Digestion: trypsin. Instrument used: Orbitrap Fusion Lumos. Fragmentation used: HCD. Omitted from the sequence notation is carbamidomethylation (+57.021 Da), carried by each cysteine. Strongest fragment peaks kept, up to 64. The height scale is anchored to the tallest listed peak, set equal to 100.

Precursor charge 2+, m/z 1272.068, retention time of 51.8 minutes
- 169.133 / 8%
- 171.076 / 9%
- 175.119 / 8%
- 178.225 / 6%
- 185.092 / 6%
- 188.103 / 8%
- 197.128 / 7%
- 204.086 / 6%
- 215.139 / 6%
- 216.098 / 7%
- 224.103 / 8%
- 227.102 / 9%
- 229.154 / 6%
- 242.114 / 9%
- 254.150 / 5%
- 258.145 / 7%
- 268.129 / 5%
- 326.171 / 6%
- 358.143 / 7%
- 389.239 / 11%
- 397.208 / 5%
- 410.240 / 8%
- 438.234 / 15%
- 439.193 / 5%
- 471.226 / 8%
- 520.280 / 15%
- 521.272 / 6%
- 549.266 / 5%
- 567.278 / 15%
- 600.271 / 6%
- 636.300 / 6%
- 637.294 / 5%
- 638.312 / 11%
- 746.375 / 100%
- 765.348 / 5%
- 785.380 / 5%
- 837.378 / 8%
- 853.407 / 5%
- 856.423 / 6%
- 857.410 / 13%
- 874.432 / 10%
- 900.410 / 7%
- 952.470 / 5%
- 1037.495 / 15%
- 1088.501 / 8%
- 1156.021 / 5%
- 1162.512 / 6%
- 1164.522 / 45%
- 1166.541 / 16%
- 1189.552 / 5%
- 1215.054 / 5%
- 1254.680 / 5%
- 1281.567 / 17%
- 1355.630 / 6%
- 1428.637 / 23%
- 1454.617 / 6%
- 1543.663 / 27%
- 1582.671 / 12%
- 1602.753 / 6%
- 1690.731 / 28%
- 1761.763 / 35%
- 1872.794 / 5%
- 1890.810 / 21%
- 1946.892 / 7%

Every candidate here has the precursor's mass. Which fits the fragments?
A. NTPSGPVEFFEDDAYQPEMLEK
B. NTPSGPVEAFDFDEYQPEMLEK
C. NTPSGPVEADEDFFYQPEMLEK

B, namely NTPSGPVEAFDFDEYQPEMLEK. A count of matched b and y ions gives 10 for A, 16 for B and 12 for C.

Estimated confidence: confident
Peak assignments: 169.13 int(PV-CO), 185.09 int(PS), 188.10 a(2), 197.13 int(PV), 216.10 b(2), 224.10 int(PSG-H2O), 227.10 int(PE), 242.11 int(PSG), 254.15 int(GPV), 258.15 y(2)-H2O, 326.17 int(PVE), 358.14 int(PEM), 389.24 y(3), 397.21 int(PVEA), 438.23 int(PSGPV), 439.19 b(5)-H2O, 471.23 int(PEML), 520.28 y(4), 567.28 int(PSGPVE), 600.27 int(PEMLE), 636.30 b(7)-NH3, 746.38 y(6), 765.35 b(8)-NH3, 853.41 b(9), 856.42 y(7)-H2O, 857.41 y(7)-NH3, 874.43 y(7), 1037.50 y(8), 1164.52 y(20)^2+, 1166.54 y(9), 1215.05 y(21)^2+, 1281.57 y(10), 1428.64 y(11), 1543.66 y(12), 1690.73 y(13), 1761.76 y(14), 1872.79 y(15)-H2O, 1890.81 y(15)